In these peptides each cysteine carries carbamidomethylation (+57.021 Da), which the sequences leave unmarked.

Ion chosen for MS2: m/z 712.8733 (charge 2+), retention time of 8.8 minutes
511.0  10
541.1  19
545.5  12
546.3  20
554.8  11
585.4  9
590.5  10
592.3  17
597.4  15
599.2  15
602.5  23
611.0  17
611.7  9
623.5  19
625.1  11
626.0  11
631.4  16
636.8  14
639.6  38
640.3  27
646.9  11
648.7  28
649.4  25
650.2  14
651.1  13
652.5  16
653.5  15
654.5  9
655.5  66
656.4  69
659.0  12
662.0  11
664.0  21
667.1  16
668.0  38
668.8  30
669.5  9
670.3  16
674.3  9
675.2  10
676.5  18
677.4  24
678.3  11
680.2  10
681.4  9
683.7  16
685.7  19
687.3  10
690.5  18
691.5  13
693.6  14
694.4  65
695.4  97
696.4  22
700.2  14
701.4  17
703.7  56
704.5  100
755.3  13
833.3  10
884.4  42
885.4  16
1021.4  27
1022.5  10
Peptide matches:
* LRNHAYEHSLGK [very high, 98%]
Modified residues: none
Elemental formula: C62H97N21O18
Matched intensity: 21%
Order not fixed by the main ion series: R2-A5, S9-K12
Labelled peaks:
y5+: 541.1
b5+: 592.3
y11++: 656.4
y6+: 670.3
parent-H2O++: 703.7
b6+: 755.3
y7+: 833.3
b7+: 884.4
b7+ isotope: 885.4
b8+: 1021.4
b8+ isotope: 1022.5

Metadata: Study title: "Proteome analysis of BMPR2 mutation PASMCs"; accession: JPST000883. Species: Mus musculus. Recorded for this sample: material: pulmonary artery smooth muscle cells; genotype: BMPR2 mutant, PERK conditional knockout; treatment: hypoxia. The protein sample was treated with trypsin for digestion. MS instrument: Orbitrap Fusion ETD. MS2 resolution: low (0.5 m/z tolerance).